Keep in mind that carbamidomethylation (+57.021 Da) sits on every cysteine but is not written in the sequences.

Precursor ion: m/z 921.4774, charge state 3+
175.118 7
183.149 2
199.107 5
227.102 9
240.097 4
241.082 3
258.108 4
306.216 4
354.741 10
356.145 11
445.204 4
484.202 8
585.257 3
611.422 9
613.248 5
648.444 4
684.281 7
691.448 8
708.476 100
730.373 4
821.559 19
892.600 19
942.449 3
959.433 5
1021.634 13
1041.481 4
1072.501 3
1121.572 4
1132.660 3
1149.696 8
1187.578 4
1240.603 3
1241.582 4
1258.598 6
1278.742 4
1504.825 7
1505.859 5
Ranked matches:
#1 SNKDATINDIDAPEEQEAIPPLLLR (0.99)
Elemental formula: C119H196N32O43
Mass error: -1.1 ppm
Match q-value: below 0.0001
From protein: ATP-dependent helicase NAM7 (NAM7, P30771)
Protein positions: 207-231
Organism: Saccharomyces cerevisiae
Precursor neutral mass: 2761.410 Da
Ion assignments:
175.118: y(1)
199.107: int PE-CO
227.102: int PE
240.097: int EQ-H2O
258.108: int EQ
306.216: y(5) 2+
354.741: y(6) 2+
356.145: int PEE
445.204: b(4)
484.202: int PEEQ
611.422: y(5)
613.248: int PEEQE
684.281: int PEEQEA
691.448: y(6)-NH3
708.476: y(6)
730.373: b(7)
821.559: y(7)
892.600: y(8)
959.433: b(9)
1021.634: y(9)
1132.660: y(10)-NH3
1149.696: y(10)
1258.598: b(12)
1278.742: y(11)
1504.825: y(13)

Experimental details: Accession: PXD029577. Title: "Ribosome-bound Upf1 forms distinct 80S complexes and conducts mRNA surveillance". The sample under study is from Saccharomyces cerevisiae. Sample conditions: method: Orbitrap Fusion Lumos, C-terminal FLAG tag dataset. Protein cleavage by trypsin.